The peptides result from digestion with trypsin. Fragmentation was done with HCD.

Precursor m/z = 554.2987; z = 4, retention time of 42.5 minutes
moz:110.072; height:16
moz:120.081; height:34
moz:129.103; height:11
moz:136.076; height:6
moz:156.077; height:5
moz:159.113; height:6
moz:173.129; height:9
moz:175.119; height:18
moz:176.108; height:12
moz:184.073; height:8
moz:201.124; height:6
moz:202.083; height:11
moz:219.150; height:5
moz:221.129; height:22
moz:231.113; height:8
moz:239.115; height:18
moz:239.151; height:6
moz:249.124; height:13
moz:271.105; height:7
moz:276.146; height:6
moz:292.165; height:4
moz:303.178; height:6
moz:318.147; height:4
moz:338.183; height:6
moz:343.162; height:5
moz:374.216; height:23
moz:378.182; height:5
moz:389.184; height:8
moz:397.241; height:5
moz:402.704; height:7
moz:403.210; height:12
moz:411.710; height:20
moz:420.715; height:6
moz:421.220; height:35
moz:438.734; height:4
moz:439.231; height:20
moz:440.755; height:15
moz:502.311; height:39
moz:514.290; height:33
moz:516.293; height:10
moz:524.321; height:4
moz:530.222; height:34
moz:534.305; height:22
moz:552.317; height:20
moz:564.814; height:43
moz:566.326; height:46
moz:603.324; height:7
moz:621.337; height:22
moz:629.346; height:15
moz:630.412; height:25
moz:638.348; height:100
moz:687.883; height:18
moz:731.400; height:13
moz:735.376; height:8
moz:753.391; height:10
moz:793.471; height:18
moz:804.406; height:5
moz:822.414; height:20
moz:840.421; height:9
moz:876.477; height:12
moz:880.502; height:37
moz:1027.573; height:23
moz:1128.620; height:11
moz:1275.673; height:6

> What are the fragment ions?
- y1 +R, 175.12
- y2 +Q, 303.18
- y3 +A, 374.22
- y4 +K, 502.31
- y5 +K, 630.41
- y6 +Y, 793.47
- y6(2+), 397.24
- y7 +S, 880.50
- y7(2+), 440.76
- y8 +F, 1027.57
- y8(2+), 514.29
- y9 +T, 1128.62
- y9(2+), 564.81
- y10(2+) +F, 638.35
- y11(2+) +V, 687.88
- y12(2+) +S, 731.40
- b2 +HT, 239.12
- b3 +V, 338.18
- b4 +T, 439.23
- b5 +L, 552.32
- b7 +SN, 753.39
- b8 +S, 840.42
- b8(2+), 420.72
- y10-H2O(2+), 629.35
- b4-H2O, 421.22
- b5-H2O, 534.31
- b6-H2O, 621.34
- b7-H2O, 735.38
- b8-H2O, 822.41
- b8-H2O(2+), 411.71
- a5, 524.32
- TV-CO internal, 173.13
- SN-H2O internal, 184.07
- TV internal, 201.12
- SN internal, 202.08
- FT-CO internal, 221.13
- FT-H2O internal, 231.11
- FT internal, 249.12
- YK internal, 292.17
- H immonium, 110.07
- F immonium, 120.08
- Y immonium, 136.08

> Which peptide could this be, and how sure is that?
HTVTLSNSVFTFSYKKAQR
Estimated confidence: 99%